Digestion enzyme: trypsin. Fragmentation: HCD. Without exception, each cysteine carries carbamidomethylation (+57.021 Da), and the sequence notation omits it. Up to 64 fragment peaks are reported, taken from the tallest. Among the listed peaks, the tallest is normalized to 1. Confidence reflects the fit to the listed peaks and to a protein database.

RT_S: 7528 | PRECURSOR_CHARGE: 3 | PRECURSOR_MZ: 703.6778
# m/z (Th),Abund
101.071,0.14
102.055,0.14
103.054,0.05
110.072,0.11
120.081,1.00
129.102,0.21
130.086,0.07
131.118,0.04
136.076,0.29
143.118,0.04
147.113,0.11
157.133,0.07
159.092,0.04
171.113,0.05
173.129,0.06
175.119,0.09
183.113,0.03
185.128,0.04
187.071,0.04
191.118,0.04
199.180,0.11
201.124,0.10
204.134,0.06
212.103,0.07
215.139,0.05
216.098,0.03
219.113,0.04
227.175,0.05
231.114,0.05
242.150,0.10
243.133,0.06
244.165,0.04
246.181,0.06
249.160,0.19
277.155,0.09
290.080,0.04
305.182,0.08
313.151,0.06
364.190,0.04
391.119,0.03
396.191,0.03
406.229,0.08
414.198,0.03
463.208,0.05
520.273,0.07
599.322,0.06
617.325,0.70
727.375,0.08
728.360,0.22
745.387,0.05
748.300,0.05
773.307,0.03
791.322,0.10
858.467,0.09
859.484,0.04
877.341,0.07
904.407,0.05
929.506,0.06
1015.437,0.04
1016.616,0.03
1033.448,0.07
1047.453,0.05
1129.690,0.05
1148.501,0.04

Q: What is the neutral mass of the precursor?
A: First m/z − 1.00728, then × 3: 2108.012 Da.

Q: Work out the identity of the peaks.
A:
* 147.113 = y1
* 204.134 = y2
* 305.182 = y3
* 406.229 = y4
* 520.273 = y5
* 617.325 = y6
* 745.387 = y7
* 858.467 = y8
* 929.506 = y9
* 791.322 = b7
* 904.407 = b8
* 1033.448 = b9
* 129.102 = y1-H2O
* 130.086 = y1-NH3
* 727.375 = y7-H2O
* 728.360 = y7-NH3
* 364.190 = y7-H2O++
* 773.307 = b7-H2O
* 1015.437 = b9-H2O
* 157.133 = int. AI-CO
* 185.128 = int. AI
* 187.071 = int. DA
* 191.118 = int. FA-CO
* 212.103 = int. PN
* 215.139 = int. EL-CO
* 216.098 = int. NT
* 219.113 = int. FA
* 242.150 = int. IQ
* 243.133 = int. EL
* 313.151 = int. PNT
* 414.198 = int. PNTT
* 101.071 = imm Q
* 102.055 = imm E
* 120.081 = imm F

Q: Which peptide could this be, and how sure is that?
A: [Carbamyl]-VTTMDAELEFAIQPNTTGK
Est. probability: 0.99

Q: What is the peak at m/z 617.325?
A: m/z 617.325 is labelled y6, which refers to the last 6 residues (PNTTGK), charge 1+.

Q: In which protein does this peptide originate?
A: Moesin (MSN, P26038), residues 9 to 27; it is shared, with other genes numbering 2.

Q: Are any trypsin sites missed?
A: Missed sites: 0.